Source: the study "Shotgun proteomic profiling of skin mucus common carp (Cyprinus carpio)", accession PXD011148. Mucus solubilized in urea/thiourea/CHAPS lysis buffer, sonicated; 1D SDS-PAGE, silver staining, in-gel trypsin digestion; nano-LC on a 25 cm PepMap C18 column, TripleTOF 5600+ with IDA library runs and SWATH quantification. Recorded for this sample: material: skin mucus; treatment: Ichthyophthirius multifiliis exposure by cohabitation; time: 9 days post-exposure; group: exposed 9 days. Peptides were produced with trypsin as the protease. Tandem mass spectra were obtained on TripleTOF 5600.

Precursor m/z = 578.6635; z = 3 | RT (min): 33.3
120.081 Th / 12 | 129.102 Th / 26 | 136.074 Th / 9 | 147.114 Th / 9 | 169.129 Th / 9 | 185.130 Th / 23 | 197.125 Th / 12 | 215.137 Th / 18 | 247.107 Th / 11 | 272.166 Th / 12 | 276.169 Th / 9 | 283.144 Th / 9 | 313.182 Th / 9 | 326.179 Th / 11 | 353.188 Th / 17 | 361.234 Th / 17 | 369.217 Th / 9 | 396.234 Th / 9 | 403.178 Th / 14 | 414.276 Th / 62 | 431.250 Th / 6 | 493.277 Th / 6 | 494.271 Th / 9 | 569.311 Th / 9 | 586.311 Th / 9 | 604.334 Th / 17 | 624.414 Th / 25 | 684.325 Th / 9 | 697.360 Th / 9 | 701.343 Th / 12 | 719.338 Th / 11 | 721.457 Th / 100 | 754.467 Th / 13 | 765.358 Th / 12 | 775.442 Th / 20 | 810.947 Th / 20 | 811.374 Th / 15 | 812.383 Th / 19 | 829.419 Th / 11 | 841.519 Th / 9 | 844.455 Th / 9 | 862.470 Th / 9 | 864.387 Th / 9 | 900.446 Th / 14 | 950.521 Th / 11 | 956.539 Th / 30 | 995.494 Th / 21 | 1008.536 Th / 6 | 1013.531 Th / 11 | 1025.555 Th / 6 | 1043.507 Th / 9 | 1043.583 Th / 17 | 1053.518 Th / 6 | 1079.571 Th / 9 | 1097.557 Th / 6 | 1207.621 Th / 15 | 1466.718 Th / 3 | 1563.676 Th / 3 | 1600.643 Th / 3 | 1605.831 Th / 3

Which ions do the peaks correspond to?
y1-18 129.10
y1 147.11
b2 185.13
internal TL 215.14
b3 313.18
y7^2 361.23
y4 414.28
y11^2 604.33
y6 624.41
y7 721.46
y14^2 775.44
y15^2 810.95
y9 950.52
b9 1013.53
y10 1079.57
b11 1207.62

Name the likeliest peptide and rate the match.
IAQTLKENDPPIPVAK, very high, 99%